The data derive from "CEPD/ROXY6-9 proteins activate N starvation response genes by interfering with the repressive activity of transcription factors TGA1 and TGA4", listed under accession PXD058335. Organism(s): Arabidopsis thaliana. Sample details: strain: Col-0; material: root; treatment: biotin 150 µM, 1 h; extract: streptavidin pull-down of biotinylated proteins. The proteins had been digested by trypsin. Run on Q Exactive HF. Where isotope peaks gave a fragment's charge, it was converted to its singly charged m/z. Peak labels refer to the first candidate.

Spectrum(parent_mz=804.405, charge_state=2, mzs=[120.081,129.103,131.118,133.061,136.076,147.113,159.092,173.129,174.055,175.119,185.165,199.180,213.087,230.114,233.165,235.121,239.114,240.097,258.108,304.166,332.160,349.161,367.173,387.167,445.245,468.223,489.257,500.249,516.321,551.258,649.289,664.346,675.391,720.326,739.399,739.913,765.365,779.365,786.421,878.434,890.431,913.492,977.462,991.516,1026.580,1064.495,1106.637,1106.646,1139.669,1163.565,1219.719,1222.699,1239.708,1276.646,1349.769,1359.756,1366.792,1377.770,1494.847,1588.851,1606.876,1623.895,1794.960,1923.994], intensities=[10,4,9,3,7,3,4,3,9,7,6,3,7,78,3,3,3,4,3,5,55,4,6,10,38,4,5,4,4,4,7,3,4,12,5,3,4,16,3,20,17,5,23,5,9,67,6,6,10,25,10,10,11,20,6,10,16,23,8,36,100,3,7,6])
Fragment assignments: 159.09 (imm(W)), 175.12 (y1), 304.17 (a2), 332.16 (b2), 445.25 (b3), 489.26 (y4), 649.29 (y5), 720.33 (y6), 890.43 (y8), 977.46 (y9), 1064.50 (y10), 1163.57 (y11), 1276.65 (y12)
Top hit: LW(+31.99)LVSSGLAC(+57.02)GAWR
Estimated probability: 0.90
Lower-ranked matches: none
Molecular formula: C72H110N20O20S
Explained intensity: 35%
Bonds covered: 9 of 13
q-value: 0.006
Observed mass: 1606.795 Da
Order not shown by the fragments: L1-W2, G7-L8, G11-W13